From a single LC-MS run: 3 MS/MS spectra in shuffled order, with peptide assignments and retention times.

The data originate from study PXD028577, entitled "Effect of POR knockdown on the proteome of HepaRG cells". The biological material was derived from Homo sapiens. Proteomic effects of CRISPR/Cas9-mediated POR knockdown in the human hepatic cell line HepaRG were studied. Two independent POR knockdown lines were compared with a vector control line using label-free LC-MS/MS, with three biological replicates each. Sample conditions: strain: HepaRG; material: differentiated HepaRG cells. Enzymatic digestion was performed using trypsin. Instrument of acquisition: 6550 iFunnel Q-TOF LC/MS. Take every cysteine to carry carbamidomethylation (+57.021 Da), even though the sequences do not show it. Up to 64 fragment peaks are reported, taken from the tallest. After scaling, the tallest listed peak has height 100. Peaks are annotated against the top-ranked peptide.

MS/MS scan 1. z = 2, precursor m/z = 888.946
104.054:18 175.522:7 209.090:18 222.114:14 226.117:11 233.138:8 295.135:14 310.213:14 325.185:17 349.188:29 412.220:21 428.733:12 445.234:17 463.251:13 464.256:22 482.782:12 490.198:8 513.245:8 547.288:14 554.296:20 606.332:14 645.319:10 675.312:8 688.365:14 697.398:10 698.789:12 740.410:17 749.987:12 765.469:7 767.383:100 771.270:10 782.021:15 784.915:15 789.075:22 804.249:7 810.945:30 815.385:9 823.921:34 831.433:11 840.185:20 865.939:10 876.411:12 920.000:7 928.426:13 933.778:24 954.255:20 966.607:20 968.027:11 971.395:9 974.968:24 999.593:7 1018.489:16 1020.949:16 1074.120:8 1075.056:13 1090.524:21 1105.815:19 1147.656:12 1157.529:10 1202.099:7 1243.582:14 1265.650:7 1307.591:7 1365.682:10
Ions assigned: 349.19: y3 | 675.31: y5 | 445.23: y7++ | 1018.49: y8 | 1365.68: y11 | 767.38: y13++ | 823.92: y14++ | 412.22: b4 | 688.37: b6 | 1265.65: b11 | 226.12: b2-H2O | 645.32: internal PAYLAE | 104.05: imm M
Interpretation: [+43.0058]-SIPAYLAETLYYAMK
Match confidence: 90%
Next best: none close
tR = 59.2 min

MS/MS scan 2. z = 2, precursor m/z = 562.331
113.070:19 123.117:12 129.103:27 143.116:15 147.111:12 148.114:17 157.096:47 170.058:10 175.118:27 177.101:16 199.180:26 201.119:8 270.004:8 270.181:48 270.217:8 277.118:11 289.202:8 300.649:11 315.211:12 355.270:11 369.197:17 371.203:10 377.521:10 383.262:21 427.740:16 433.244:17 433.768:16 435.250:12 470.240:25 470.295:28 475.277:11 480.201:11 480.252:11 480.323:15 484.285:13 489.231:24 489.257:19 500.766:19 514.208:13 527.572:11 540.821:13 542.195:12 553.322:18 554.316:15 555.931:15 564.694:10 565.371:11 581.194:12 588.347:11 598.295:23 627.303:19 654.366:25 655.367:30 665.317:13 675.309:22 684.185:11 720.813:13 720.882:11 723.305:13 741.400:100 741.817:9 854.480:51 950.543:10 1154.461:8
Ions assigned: 175.12: y1 | 369.20: y3 | 470.24: y4 | 654.37: y6 | 741.40: y7 | 371.20: y7++ | 854.48: y8 | 427.74: y8++ | 484.29: y9++ | 157.10: b1 | 270.18: b2 | 383.26: b3 | 470.30: b4 | 475.28: b9++ | 950.54: y9-NH3 | 565.37: b5-H2O | 129.10: a1 | 355.27: a3 | 553.32: p-H2O++
Interpretation: [+43.0058]-ILISLATGHR
Match confidence: 90%
Next best: none close
tR = 42.0 min

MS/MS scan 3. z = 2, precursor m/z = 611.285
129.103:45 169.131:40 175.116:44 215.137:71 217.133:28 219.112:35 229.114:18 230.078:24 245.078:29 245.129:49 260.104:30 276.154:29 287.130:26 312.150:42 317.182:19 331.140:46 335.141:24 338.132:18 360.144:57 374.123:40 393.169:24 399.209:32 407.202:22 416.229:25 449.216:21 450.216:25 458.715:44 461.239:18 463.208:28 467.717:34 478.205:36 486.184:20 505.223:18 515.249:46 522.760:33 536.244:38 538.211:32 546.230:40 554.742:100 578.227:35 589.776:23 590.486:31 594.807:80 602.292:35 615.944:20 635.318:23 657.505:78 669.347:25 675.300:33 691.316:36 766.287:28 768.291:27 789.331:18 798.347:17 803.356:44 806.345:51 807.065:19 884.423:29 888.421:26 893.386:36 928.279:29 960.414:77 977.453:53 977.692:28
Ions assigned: 175.12: y1 | 335.14: y2 | 463.21: y3 | 578.23: y4 | 691.32: y5 | 806.35: y6 | 977.45: y7 | 554.74: y8++ | 245.13: b2 | 416.23: b3 | 789.33: y6-NH3 | 960.41: y7-NH3 | 546.23: y8-NH3++ | 399.21: b3-NH3 | 217.13: a2 | 602.29: p-H2O++
Interpretation: IMK[+43.0058]DLDQCR
Match confidence: 90%
Next best: none close
tR = 16.2 min